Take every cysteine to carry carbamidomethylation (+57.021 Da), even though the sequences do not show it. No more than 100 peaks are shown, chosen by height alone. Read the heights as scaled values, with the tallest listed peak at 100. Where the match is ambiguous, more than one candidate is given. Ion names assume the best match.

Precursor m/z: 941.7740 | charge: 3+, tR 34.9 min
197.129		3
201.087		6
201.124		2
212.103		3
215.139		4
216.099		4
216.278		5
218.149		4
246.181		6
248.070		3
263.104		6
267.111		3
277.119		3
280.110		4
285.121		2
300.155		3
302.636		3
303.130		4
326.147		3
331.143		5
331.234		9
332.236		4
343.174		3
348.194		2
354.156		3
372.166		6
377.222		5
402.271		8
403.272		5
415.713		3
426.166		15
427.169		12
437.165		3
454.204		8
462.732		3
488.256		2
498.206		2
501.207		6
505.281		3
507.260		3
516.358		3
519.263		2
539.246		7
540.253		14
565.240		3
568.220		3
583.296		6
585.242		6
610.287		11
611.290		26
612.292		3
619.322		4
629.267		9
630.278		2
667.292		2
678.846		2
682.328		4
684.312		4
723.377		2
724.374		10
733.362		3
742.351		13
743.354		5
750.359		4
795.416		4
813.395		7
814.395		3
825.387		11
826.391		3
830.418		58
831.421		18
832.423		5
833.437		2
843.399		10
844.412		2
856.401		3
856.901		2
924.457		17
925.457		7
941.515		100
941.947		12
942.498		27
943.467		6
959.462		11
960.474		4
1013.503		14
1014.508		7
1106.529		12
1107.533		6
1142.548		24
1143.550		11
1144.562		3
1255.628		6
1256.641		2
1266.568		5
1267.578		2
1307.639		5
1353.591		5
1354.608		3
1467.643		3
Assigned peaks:
internal LT-H2O: 197.129
internal AE: 201.087
internal TV: 201.124
internal PN: 212.103
internal LT: 215.139
internal TN: 216.099
y2: 246.181
internal SC: 248.070
internal HE: 267.111
internal FE: 277.119
internal TNS-H2O: 285.121
internal VAE: 300.155
internal TNS: 303.130
internal PNN: 326.147
b3-H2O: 354.156
b3: 372.166
y3: 377.222
y7++: 415.713
internal PNNQ: 454.204
b8-H2O++: 462.732
y4-NH3: 488.256
b4: 501.207
y4: 505.281
b9++: 507.260
internal PNNQM: 585.242
y5: 619.322
b5: 629.267
b12++: 678.846
internal PNNQMV: 684.312
y6: 733.362
b6: 742.351
b6 M+1: 743.354
y7-NH3: 813.395
y7-NH3 M+1: 814.395
b7-H2O: 825.387
b7-H2O M+1: 826.391
y7: 830.418
y7 M+1: 831.421
y7 M+2: 832.423
b7: 843.399
b8-H2O: 924.457
b8-H2O M+1: 925.457
y8: 959.462
y8 M+1: 960.474
b9: 1013.503
b9 M+1: 1014.508
y9: 1106.529
y9 M+1: 1107.533
b10: 1142.548
b10 M+1: 1143.550
b10 M+2: 1144.562
b11: 1255.628
b11 M+1: 1256.641
y10: 1266.568
y10 M+1: 1267.578
y11: 1353.591
y12: 1467.643
Sequence: AYHEQLTVAEITNSCFEPNNQMVK (confidence 0.99)
Mods: only the fixed ones
Molecular formula: C121H187N33O41S2
Calculated mass: 2822.3004 Da
Backbone bonds with an ion: 19 of 23
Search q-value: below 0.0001
Protein's organism: Echinococcus multilocularis
Neutral mass: 2822.300 Da

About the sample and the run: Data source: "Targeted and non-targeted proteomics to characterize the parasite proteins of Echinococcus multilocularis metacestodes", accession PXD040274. Taxonomy: Echinococcus multilocularis. Conditions of this sample: material: metacestode vesicle tissue; method: nanoLC C18, Q Exactive, data-dependent label-free. Digest: trypsin. The technique used to fragment the peptides was HCD.